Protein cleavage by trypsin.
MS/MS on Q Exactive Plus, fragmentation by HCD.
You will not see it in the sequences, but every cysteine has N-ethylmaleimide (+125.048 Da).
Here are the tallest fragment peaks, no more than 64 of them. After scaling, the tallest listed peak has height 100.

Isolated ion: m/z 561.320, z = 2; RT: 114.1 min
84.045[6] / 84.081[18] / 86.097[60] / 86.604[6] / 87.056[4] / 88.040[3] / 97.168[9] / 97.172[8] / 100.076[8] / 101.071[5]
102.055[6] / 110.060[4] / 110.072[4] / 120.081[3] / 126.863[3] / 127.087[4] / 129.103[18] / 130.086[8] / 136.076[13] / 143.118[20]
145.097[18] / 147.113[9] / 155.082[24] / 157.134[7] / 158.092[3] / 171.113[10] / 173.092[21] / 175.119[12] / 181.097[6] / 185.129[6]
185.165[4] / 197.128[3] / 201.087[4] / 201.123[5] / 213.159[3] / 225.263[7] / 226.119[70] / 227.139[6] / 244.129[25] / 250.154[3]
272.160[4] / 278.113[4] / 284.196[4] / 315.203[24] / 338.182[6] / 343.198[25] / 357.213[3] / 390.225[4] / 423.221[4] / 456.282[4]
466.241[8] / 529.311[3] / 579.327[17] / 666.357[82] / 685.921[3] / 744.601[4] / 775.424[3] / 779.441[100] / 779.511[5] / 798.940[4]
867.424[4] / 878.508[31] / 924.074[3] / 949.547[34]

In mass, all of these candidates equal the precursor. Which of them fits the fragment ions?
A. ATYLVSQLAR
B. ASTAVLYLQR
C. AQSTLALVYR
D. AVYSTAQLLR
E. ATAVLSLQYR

E, sequence ATAVLSLQYR. Ion types: b and y; matched: 3 for A, 2 for B, 2 for C, 2 for D and 13 for E.

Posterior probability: 0.99
Assignments: Q-NH3 immonium = 84.045, L/I immonium = 86.097, Q immonium = 101.071, Y immonium = 136.076, int(AV-CO) = 143.118, a2+ = 145.097, b2-H2O+ = 155.082, y1-NH3+ = 158.092, int(AV) = 171.113, b2+ = 173.092, y1+ = 175.119, int(VL-CO) = 185.165, int(LS) = 201.123, int(VL) = 213.159, b3-H2O+ = 226.119, b3+ = 244.129, int(TAV) = 272.160, int(AVL) = 284.196, a4+ = 315.203, y2+ = 338.182, b4+ = 343.198, y6++ = 390.225, b5+ = 456.282, y3+ = 466.241, y4+ = 579.327, y5+ = 666.357, y6+ = 779.441, y7+ = 878.508, y8+ = 949.547